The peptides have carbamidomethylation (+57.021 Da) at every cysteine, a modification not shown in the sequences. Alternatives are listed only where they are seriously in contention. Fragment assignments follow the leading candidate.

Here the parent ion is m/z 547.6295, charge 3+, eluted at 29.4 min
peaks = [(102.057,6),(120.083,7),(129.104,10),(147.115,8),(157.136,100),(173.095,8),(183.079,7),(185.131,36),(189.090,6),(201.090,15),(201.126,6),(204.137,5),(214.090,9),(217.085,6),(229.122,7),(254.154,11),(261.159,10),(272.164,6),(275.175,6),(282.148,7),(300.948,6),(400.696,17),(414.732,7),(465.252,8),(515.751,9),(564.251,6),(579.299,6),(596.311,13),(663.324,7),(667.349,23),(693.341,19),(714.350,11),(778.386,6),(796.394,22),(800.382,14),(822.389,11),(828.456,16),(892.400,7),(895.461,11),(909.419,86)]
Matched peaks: 147.12 -> y1+ | 828.46 -> y8+ | 414.73 -> y8++ | 714.35 -> b6+ | 129.10 -> y1-H2O+ | 796.39 -> b7-NH3+ | 102.06 -> imm(E)
Assignment: KQAEQEVPASPTVEK (70%); else other (30%)
Precursor neutral mass: 1639.867 Da

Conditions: Conditions of this sample: material: bacterial cells; medium: meat simulation medium; time: exponential growth phase. Digestion of the proteins employed trypsin. Measured on Q Exactive HF-X (HCD).